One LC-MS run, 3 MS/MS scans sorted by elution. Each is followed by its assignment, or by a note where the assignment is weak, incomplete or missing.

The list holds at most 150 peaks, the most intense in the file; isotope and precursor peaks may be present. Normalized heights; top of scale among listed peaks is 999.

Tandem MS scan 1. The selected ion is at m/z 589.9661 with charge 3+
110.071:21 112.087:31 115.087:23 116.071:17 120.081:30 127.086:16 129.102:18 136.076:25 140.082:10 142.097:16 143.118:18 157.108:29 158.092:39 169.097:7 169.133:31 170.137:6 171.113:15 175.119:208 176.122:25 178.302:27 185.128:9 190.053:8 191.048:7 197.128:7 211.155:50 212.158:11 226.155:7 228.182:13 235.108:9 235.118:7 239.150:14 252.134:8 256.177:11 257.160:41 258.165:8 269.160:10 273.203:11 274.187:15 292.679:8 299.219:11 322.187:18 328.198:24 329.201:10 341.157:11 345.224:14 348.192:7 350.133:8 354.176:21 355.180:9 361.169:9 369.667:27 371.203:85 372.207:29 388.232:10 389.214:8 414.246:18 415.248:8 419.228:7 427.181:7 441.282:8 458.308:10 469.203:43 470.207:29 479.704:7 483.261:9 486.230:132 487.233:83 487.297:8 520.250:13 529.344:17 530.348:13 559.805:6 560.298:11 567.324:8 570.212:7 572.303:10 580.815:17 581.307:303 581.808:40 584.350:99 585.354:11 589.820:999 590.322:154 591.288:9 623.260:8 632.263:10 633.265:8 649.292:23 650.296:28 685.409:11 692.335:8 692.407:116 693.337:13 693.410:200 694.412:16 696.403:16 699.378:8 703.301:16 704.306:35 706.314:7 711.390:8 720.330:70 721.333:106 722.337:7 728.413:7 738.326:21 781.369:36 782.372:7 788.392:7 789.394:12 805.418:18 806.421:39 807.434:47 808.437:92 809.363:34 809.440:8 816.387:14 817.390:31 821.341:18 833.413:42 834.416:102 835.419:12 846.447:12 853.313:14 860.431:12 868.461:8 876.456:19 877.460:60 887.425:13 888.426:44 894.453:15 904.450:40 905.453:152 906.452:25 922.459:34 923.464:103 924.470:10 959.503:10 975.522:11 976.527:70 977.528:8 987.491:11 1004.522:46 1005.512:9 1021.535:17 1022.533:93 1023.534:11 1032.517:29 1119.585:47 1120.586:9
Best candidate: RHGSGEGGALFDPALQR (55%) or something unlisted (45%)
Neutral mass: 1766.876 Da
Identified fragments: 110.071: imm H; 112.087: imm R-17; 120.081: imm F; 157.108: y1-18; 158.092: y1-17; 175.119: y1; 176.122: y1 M+1; 292.679: y5(2+); 341.157: b7(2+); 369.667: b8(2+); 487.297: y4; 567.324: y5-17; 584.350: y5; 585.354: y5 M+1; 699.378: y6; 738.326: b8; 781.369: a9; 782.372: a9 M+1; 788.392: b16-18(2+); 809.363: b9; 846.447: y7

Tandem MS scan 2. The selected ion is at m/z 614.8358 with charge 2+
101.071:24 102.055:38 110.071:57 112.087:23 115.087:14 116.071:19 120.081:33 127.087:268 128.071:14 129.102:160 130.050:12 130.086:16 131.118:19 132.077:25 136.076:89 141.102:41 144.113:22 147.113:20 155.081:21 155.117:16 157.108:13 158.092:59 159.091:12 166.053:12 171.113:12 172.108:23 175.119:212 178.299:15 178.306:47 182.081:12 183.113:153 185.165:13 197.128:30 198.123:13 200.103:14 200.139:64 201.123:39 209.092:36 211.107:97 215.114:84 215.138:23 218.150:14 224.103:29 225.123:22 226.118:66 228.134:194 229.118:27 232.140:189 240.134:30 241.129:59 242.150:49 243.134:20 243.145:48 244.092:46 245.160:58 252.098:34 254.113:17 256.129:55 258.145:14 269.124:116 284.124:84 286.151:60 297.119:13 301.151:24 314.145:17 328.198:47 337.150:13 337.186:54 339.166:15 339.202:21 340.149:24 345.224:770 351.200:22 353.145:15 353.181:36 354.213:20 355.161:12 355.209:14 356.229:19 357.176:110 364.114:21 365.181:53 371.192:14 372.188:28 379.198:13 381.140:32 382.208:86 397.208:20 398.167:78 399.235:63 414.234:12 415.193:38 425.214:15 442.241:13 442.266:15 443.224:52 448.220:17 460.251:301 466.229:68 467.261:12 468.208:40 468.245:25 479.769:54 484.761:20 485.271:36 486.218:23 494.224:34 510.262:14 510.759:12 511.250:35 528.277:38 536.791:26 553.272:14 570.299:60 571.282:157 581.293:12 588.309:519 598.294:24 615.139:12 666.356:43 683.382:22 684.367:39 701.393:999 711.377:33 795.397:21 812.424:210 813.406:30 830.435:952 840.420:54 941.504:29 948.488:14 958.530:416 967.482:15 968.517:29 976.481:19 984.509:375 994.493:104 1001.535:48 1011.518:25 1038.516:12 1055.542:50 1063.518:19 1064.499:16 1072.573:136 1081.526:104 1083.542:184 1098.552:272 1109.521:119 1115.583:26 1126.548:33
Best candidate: [+43.0058]-INKELQDLGR (60%) or INK[+43.0058]ELQDLGR (30%)
Neutral mass: 1227.657 Da
Identified fragments (best match): 101.071: imm Q; 102.055: imm E; 112.087: imm R-17; 129.102: a1; 157.108: y1-18; 158.092: y1-17; 171.113: LG internal; 175.119: y1; 201.123: DL-28 internal; 215.114: y2-17; 215.138: EL-28 internal; 225.123: EL-18 internal; 229.118: DL internal; 232.140: y2; 240.134: KE-18 internal; 242.150: LQ internal; 243.134: EL internal; 243.145: a2; 244.092: QD internal; 254.113: b2-17; 258.145: KE internal; 328.198: y3-17; 345.224: y3; 351.200: y6(2+); 353.181: ELQ-18 internal; 357.176: LQD internal; 371.192: ELQ internal; 372.188: NKE internal; 382.208: b3-17; 399.235: b3; 442.241: y4-18; 443.224: y4-17; 460.251: y4; 479.769: y8(2+); 485.271: NKEL internal; 486.218: ELQD internal; 510.262: b4-18; 511.250: b4-17; 528.277: b4; 536.791: y9(2+); 570.299: y5-18; 571.282: y5-17; 588.309: y5; 683.382: y6-18; 684.367: y6-17; 701.393: y6; 812.424: y7-18; 813.406: y7-17; 830.435: y7; 941.504: y8-17; 958.530: y8; 1055.542: y9-17; 1072.573: y9

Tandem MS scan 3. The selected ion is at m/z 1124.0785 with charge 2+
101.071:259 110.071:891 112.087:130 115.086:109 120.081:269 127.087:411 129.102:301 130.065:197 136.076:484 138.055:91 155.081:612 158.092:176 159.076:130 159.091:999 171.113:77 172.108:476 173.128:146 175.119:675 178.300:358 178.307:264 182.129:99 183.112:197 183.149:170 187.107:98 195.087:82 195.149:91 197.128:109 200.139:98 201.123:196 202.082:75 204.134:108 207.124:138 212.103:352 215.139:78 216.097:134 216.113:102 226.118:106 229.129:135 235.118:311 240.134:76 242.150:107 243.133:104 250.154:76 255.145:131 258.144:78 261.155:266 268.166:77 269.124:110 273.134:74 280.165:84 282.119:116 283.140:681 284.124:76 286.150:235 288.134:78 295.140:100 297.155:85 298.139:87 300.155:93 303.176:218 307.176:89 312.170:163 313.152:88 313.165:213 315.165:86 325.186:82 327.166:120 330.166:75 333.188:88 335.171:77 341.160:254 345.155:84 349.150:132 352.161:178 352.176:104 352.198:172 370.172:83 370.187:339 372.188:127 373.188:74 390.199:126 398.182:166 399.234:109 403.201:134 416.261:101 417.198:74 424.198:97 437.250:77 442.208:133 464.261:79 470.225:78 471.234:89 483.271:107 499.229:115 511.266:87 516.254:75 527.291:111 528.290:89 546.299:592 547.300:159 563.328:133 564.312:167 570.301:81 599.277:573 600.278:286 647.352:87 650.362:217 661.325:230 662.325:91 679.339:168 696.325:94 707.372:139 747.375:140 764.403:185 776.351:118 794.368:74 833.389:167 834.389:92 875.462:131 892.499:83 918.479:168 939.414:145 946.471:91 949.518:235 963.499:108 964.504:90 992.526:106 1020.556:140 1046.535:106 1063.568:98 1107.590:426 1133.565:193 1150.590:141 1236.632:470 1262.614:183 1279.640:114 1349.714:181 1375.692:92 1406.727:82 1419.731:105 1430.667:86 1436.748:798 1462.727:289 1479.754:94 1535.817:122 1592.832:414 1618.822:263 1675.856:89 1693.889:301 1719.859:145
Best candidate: unidentified
Neutral mass: 2246.142 Da

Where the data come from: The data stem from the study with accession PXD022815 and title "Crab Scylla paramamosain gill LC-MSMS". The material is from Scylla paramamosain. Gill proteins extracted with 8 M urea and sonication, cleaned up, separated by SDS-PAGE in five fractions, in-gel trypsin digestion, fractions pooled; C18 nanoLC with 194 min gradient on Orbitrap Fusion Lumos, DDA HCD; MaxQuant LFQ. Cleaved with trypsin. The mass spectrometer used was Orbitrap Fusion Lumos, with HCD as the fragmentation method.